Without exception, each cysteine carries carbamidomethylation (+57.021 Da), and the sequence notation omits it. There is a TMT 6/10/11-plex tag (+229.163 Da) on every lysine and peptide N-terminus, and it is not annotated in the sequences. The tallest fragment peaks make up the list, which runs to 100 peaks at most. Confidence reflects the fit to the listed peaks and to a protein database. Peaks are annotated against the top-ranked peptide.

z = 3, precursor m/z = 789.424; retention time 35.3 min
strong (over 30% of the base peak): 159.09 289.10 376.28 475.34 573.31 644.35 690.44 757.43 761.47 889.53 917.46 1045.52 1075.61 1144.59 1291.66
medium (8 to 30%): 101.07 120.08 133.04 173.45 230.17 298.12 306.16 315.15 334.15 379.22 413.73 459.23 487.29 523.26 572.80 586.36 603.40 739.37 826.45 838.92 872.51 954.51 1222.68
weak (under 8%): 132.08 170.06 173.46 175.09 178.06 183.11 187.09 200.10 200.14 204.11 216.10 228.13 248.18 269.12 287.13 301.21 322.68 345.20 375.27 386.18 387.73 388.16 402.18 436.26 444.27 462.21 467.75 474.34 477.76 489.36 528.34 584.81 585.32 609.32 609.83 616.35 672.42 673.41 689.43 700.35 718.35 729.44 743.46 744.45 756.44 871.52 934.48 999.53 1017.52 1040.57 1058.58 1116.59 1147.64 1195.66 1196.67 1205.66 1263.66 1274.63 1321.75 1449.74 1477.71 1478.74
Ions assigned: 376.28: y1 +K, 475.34: y2 +V, 603.40: y3 +Q, 690.44: y4 +S, 761.47: y5 +A, 889.53: y6 +Q, 1075.61: y7 +W, 1222.68: y8 +F, 1321.75: y9 +V, 345.20: b1 +D, 444.27: b2 +V, 573.31: b3 +E, 644.35: b4 +A, 757.43: b5 +L, 917.46: b6 +C, 1045.52: b7 +Q, 1144.59: b8 +V, 1291.66: b9 +F, 672.42: y4-H2O, 673.41: y4-NH3, 743.46: y5-H2O, 744.45: y5-NH3, 871.52: y6-H2O, 872.51: y6-NH3, 436.26: y6-H2O 2+, 1058.58: y7-NH3, 1205.66: y8-NH3, 1274.63: b9-NH3, 616.35: a4, 729.44: a5, 1017.52: a7, 1116.59: a8, 1263.66: a9, 200.10: internal QA, 200.14: internal QV-CO, 216.10: internal SQ, 228.13: internal QV, 269.12: internal QAS-H2O, 287.13: internal QAS, 289.10: internal CQ, 306.16: internal FW-CO, 315.15: internal WQ, 334.15: internal FW, 386.18: internal WQA, 388.16: internal CQV, 402.18: internal LCQ, 462.21: internal FWQ, 101.07: immonium Q, 120.08: immonium F, 133.04: immonium C(cam), 159.09: immonium W, 230.17: intact tag
Proposed peptides:
#1 DVEALCQVFWQASQVK: 99%
PTMs: only the fixed ones | Molecular formula: C101[13C]8H170N24[15N]2O30S | Explained intensity: 78% | Bond coverage: 15 of 15 | Source protein: Transketolase-like protein 1 (TKTL1, P51854) | Position in protein: 191-206 | Taxon: Homo sapiens | Precursor neutral mass: 2365.250 Da | Order not fixed by the main ion series: none

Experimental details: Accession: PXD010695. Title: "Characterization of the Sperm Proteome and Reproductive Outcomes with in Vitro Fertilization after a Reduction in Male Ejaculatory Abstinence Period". The sample was sourced from Homo sapiens. Recorded for this sample: material: sperm from semen; clinical group: normal. The proteins had been digested by trypsin. Mass spectrometer: Orbitrap Fusion. Fragmentation method: HCD.